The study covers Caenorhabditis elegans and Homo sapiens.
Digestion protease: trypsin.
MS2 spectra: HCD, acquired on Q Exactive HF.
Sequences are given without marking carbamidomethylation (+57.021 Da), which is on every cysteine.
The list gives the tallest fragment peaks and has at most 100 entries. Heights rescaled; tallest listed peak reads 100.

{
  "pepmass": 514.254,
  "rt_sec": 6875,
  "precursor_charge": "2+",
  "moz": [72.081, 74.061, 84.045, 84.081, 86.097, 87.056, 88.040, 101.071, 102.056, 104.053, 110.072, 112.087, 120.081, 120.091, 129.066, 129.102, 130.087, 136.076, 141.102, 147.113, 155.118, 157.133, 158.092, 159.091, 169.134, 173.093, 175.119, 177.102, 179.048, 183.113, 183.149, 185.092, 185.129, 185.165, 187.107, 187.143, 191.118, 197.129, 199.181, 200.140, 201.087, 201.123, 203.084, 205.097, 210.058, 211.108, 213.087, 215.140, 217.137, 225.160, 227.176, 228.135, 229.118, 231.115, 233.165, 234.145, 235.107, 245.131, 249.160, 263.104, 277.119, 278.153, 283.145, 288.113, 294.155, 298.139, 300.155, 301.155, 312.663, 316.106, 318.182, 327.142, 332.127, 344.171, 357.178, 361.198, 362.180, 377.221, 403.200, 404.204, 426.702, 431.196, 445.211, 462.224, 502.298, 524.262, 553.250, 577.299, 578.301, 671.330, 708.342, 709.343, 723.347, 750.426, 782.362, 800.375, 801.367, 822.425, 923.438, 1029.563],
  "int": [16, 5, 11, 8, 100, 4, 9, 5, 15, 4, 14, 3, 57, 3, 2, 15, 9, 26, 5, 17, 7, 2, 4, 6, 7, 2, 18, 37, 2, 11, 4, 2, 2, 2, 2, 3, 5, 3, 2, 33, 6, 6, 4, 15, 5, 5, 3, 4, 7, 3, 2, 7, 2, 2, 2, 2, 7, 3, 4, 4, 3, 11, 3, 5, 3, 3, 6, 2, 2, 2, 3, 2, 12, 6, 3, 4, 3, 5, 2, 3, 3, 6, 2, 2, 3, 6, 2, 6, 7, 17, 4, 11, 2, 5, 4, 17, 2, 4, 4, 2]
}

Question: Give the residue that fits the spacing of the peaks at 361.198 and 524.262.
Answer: Here the gap is 163.064, a match for tyrosine (Y) with its residue mass of 163.063.

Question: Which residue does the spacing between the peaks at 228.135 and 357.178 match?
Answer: They sit 129.043 apart, and that matches glutamate (E) (residue mass 129.043).

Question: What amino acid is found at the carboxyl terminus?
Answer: Arginine, i.e. R.

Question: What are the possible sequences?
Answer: NLEFYWR
Confidence: 0.98

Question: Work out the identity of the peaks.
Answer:
86.097 imm. L/I
120.081 imm. F
200.140 a2
136.076 imm. Y
175.119 y1
671.330 y4
800.375 y5
102.056 imm. E
84.045 imm. E-18
228.135 b2
344.171 y2-17
159.091 imm. W
524.262 y3
211.108 b2-17
361.198 y2
782.362 y5-18
158.092 y1-17
87.056 a1
277.119 internal-EF
357.178 b3
112.087 imm. R-17

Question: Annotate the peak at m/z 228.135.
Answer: The identity of the m/z 228.135 peak is b2: the first 2 residues (NL), charge 1+.